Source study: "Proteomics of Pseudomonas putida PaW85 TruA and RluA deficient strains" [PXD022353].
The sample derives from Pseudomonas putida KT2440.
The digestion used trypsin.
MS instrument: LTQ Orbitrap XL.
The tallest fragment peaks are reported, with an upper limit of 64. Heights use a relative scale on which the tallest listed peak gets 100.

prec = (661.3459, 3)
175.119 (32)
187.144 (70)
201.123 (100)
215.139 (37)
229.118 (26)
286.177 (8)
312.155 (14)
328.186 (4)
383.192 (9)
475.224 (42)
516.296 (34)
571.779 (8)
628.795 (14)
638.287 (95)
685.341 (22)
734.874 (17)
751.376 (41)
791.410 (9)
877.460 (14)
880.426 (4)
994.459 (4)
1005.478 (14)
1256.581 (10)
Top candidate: DITALVLGGHGDSMVPLMR (99%)
Modified residues: none; Formula: C85H144N24O26S2; Precursor error: +1.7 ppm; Intensity explained: 70%; Protein: Probable malate dehydrogenase (mdh, Q88Q44); Residues: 135-153; Organism: Pseudomonas putida; Measured neutral mass: 1981.016 Da; Residues the ladder does not order: D1-I2, T3-A4, G11-V15, P16-M18
What each peak is:
| m/z | ion |
|---|---|
| 201.123 | a2 |
| 187.144 | internal IT-28 |
| 215.139 | internal IT |
| 516.296 | y4 |
| 175.119 | y1 |
| 229.118 | b2 |
| 685.341 | y13^2 |
| 734.874 | y14^2 |
| 877.460 | y17^2 |
| 312.155 | b3-18 |
| 1005.478 | y9 |
| 628.795 | y12^2 |
| 1256.581 | y12 |
| 383.192 | b4-18 |
| 791.410 | y15^2 |
| 286.177 | internal ITA |
| 571.779 | y10^2 |